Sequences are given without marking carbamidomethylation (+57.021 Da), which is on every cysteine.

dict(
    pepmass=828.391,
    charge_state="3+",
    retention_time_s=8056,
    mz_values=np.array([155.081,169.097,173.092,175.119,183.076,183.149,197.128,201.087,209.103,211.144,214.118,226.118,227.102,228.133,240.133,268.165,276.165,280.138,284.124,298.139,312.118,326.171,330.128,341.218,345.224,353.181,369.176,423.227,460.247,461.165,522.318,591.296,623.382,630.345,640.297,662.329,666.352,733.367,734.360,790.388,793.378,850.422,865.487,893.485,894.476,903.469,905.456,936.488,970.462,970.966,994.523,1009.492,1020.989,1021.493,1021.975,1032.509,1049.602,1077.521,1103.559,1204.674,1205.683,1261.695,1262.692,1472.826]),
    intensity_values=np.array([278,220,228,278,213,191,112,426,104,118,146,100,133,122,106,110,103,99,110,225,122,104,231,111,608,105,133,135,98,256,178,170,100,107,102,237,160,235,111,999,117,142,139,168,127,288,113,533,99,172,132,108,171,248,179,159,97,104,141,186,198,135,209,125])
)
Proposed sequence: EAELTNQLTQTEAELGAAMDGLR with a sodium ion in place of a proton (+21.982 Da) (unlocalised)
Posterior probability: 90%
Not ruled out: none
Species: Ruegeria pomeroyi; Measured neutral mass: 2482.151 Da
Assigned peaks: y(1) = 175.119; y(3) = 345.224; y(4) = 460.247; y(5) = 591.296; y(6) = 662.329; y(7) = 733.367; y(8) = 790.388; y(9) = 903.469; y(10) = 1032.509; y(11) = 1103.559; y(18)++ = 970.462; y(19)++ = 1020.989; y(20)++ = 1077.521; b(2) = 201.087; b(3) = 330.128; b(2)-H2O = 183.076; b(3)-H2O = 312.118; b(6)-H2O = 640.297; a(2) = 173.092; y(18)++ M+1 = 970.966; y(19)++ M+1 = 1021.493

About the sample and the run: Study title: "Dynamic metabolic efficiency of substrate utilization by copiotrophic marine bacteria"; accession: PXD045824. Species listed for the study: Alteromonas macleodii and Ruegeria pomeroyi DSS-3. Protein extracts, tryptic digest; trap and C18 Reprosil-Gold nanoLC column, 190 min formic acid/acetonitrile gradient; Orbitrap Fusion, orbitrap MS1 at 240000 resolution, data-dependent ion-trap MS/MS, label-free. The sample: strain: DSS-3; material: cells; medium: acetate. Enzyme: trypsin. The instrument used was Orbitrap Fusion.